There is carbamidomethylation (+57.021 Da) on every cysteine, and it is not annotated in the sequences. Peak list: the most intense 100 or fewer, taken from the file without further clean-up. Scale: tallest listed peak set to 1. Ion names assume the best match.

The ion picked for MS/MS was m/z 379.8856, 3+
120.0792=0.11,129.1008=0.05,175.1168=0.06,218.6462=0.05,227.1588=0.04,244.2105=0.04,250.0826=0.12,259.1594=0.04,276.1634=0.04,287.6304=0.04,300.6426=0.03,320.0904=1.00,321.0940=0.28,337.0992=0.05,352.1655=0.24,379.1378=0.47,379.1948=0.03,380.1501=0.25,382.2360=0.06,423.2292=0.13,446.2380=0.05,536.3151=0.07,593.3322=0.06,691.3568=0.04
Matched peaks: 120.0792 (imm(F)), 175.1168 (y1), 276.1634 (y2), 423.2292 (y3), 446.2380 (b4), 536.3151 (y4), 593.3322 (y5)
Putative peptide: KIGM(+15.99)VGLFTR [99%]
Calculated mass: 1136.6376 Da | Explained intensity: 16% | Bond coverage: 6 of 9 | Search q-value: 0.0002 | Protein match: Mitochondrial phosphate carrier protein 3, mitochondrial (MPT3, Q9FMU6) | Protein positions: 318-327 | Observed mass: 1136.635 Da

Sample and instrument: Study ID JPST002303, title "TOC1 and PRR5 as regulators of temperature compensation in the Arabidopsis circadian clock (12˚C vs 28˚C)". Sample from Arabidopsis thaliana. Digestion enzyme: trypsin. MS instrument: Orbitrap Exploris 480 | fragmentation: HCD.